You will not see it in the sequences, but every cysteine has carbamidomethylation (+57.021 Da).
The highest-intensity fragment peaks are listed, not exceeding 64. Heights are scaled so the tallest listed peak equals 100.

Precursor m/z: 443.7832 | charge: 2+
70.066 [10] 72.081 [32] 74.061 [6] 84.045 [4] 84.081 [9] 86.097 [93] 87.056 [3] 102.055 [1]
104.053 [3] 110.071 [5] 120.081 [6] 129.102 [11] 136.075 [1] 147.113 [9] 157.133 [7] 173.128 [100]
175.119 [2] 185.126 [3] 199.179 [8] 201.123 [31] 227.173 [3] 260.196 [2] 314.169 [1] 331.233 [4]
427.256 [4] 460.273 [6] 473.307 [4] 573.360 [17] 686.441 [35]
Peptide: SLLLEALK
How sure: less likely
Not ruled out: SLLIEAIK (less likely); SLLIEALK (less likely); LSLIELAK (less likely)
Measured neutral mass: 885.552 Da
Fragment matches for the first candidate:
173.128 → a2
86.097 → Imm-L/I
686.441 → y6
201.123 → b2
573.360 → y5
129.102 → y1-H2O
147.113 → y1
84.081 → Imm-K-NH3
199.179 → int(LL-CO)
157.133 → int(AL-CO)
460.273 → y4
331.233 → y3
84.045 → Imm-E-H2O
427.256 → int(LLEA)
227.173 → int(LL)
185.126 → int(AL)
260.196 → y2
314.169 → int(LEA)
102.055 → Imm-E

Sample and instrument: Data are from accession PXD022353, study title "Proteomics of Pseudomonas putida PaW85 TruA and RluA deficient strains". The sample was taken from Pseudomonas putida KT2440. Experimental condition: strain: PaW85 (KT2440 isogenic); material: whole cells; genotype: rluA deletion; medium: M9 glucose + casamino acids; time: mid-log phase. Protein digestion was performed with trypsin. Instrument: LTQ Orbitrap XL.